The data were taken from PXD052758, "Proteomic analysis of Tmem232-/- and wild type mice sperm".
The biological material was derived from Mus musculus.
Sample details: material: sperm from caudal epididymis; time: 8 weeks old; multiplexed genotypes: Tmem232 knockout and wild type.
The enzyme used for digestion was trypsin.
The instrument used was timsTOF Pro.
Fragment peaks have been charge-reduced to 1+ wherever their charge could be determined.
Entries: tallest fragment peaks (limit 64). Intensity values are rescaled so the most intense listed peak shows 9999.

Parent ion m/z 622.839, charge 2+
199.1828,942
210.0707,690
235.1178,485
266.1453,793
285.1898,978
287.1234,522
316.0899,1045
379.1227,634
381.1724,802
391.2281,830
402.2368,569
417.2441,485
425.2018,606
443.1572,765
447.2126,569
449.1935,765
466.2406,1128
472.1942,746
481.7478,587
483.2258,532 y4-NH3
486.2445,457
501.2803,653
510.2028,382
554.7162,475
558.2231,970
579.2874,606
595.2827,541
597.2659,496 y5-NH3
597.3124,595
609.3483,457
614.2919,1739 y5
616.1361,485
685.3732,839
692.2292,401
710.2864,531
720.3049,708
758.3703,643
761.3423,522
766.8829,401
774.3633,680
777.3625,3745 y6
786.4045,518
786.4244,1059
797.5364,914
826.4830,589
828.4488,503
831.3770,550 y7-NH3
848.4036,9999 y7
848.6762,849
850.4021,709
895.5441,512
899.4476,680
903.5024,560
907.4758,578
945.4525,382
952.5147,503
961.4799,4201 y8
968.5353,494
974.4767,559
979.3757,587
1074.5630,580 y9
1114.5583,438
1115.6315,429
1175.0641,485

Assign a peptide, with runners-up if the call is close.
1. VAILAYNSHTR, probability 0.99

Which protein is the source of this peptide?
Collagen alpha-6(VI) chain (Col6a6, Q8C6K9), residues 1799 to 1809.

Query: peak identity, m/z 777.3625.
m/z 777.3625 is assigned as y6, that is, the last 6 residues (YNSHTR), charge 1+.

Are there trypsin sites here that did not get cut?
None.

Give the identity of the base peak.
It is y7 at m/z 848.4036: the last 7 residues (AYNSHTR), charge 1+.